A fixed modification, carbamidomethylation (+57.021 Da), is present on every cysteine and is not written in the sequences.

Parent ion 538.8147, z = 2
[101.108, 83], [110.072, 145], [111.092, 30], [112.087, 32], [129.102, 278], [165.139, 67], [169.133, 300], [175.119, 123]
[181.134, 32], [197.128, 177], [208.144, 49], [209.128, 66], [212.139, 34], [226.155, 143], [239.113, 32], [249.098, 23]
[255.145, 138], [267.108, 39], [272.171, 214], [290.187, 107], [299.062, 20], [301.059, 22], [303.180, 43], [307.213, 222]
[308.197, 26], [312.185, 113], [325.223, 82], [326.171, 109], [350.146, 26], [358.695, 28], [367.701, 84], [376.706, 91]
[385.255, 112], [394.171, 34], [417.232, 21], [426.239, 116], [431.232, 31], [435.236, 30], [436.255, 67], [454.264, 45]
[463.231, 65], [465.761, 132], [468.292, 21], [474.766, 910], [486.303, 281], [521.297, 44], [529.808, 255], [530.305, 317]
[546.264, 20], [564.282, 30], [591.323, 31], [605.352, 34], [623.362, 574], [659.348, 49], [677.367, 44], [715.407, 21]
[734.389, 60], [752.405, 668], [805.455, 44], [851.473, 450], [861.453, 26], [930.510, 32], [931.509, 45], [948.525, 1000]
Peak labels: -
Rank 1: not identified
Observed mass: 1075.615 Da

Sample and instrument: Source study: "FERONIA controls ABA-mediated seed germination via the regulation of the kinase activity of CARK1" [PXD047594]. The sample was sourced from Arabidopsis thaliana. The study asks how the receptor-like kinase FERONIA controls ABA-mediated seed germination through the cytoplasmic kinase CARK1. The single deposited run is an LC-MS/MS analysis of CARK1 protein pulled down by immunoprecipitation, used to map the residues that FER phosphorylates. The sample was digested using trypsin. These are HCD spectra acquired on Q Exactive HF.